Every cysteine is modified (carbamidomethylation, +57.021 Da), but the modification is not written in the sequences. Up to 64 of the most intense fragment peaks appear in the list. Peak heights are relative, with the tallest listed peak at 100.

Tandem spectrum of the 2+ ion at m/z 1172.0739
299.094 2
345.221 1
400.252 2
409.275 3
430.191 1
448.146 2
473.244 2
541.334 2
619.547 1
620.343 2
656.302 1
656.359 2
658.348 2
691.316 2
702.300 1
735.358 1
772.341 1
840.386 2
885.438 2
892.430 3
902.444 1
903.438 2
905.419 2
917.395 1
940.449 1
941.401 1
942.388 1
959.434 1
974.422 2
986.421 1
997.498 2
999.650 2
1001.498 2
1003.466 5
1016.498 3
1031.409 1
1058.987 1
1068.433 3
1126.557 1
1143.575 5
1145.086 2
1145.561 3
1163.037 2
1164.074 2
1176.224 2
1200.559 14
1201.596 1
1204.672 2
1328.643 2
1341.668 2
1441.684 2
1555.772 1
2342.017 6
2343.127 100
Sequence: ILSINDDMIQPTPDVACDAVR
Assignment confidence: 99%
Other contenders: none found
PTMs: only the fixed ones
Formula: C98H163N27O35S2
Theoretical neutral mass: 2342.1246 Da
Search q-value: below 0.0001
Protein match: Chemotaxis protein CheW (cheW, O87715)
Protein positions: 104-124
Protein's organism: Caulobacter vibrioides
Peptide ends: one end was not made by the enzyme
Assigned peaks:
ion	m/z
y_3	345.221
y_6	691.316
y_8	905.419
y_11	1200.559
y_12	1328.643
y_13	1441.684
y_19++	1058.987
b_5	541.334
b_6	656.359
b_8	902.444
b_10	1143.575
b_12	1341.668
y_12-NH3++	656.302
b_4-H2O	409.275
b_9-H2O	997.498
b_10-NH3	1126.557
p	2343.127
int(SIND)	430.191

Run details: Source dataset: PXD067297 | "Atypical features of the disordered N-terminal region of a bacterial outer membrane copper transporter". Origin (species): Caulobacter vibrioides NA1000. Recorded for this sample: strain: NA1000; medium: PYE. The enzyme used for digestion was trypsin. Instrument = timsTOF Pro.